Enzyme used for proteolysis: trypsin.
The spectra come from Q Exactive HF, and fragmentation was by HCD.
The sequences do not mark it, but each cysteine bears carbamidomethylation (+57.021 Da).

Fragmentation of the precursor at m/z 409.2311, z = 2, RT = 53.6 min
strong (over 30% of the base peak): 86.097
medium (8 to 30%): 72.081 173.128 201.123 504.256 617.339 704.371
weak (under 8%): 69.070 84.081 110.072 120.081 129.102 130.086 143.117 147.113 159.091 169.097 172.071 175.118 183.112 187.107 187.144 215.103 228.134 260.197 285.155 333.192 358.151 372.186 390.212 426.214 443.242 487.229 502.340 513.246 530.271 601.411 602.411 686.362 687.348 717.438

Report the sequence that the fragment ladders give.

The 2+ precursor ion, m/z 409.2311, has neutral mass 816.448 Da.

y-ion ladder, read starting at the C-terminus, from H2O plus a proton (19.018):
y1 147.113: +128.095 = K
y2 333.192: +186.079 = W
y3 390.212: +57.020 = G
y4 504.256: +114.044 = N
y5 617.339: +113.083 = L/I
y6 704.371: +87.032 = S
From the last y ion up to MH+: 113.08 = L/I

Assigned peptide ISINGWK, theoretical mass 816.449 Da. Caveat: nothing in these steps tells L from I.

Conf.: firm, 99%
Assigned peaks: 84.081 (K-NH3 immonium), 86.097 (L/I immonium), 129.102 (y1-H2O), 130.086 (y1-NH3), 147.113 (y1), 159.091 (W immonium), 172.071 (int. NG), 173.128 (a2), 183.112 (b2-H2O), 201.123 (b2), 228.134 (int. IN), 285.155 (int. ING), 333.192 (y2), 358.151 (int. NGW), 372.186 (int. SING), 390.212 (y3), 487.229 (y4-NH3), 504.256 (y4), 617.339 (y5), 686.362 (y6-H2O), 687.348 (y6-NH3), 704.371 (y6)